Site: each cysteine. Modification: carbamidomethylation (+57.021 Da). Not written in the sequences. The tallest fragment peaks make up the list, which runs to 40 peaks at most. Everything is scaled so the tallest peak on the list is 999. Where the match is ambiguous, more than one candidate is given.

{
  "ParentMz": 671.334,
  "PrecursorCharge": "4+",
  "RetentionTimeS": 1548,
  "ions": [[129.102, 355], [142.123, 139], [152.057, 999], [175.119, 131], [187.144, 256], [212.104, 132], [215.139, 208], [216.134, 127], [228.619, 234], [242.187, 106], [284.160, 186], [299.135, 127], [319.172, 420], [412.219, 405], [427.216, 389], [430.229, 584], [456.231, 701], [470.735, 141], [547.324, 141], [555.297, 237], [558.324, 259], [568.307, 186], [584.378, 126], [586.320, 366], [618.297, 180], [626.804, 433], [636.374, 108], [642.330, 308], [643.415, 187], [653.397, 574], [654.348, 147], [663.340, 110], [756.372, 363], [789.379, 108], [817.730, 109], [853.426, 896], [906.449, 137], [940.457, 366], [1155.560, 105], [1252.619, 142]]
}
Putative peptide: LTSASKESLSTHTSPSQSPNSVHGSR (90%)
Modified residues: none | Protein: Rabenosyn-5 (RBSN, Q9H1K0) | Protein positions: 202-227 | Taxon: Homo sapiens | Order not fixed by the main ion series: L1-T2, S3-T11, H12-S14, S16-Q17, G24-S25
Annotated peaks:
ion	m/z
y1	175.119
y3	319.172
y4	456.231
y4²⁺	228.619
y5	555.297
y6	642.330
y7	756.372
y8	853.426
y8²⁺	427.216
y9	940.457
y9²⁺	470.735
y11	1155.560
y12²⁺	626.804
y15²⁺	789.379
b2	215.139
y12-NH3²⁺	618.297
b3-H2O	284.160
b13-H2O²⁺	663.340
b18-H2O²⁺	906.449
a2	187.144
int(PN)	212.104
int(SK)	216.134
int(SPN)	299.135

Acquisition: Organism of origin: Homo sapiens. Sample conditions: clinical group: histologically normal; time: fetal; material: heart; extract: basic reversed-phase peptide fractionation; method: basic reversed-phase fractionation, LTQ Orbitrap Elite; fraction: 25. Proteins were proteolysed with trypsin. The method of fragmentation was HCD.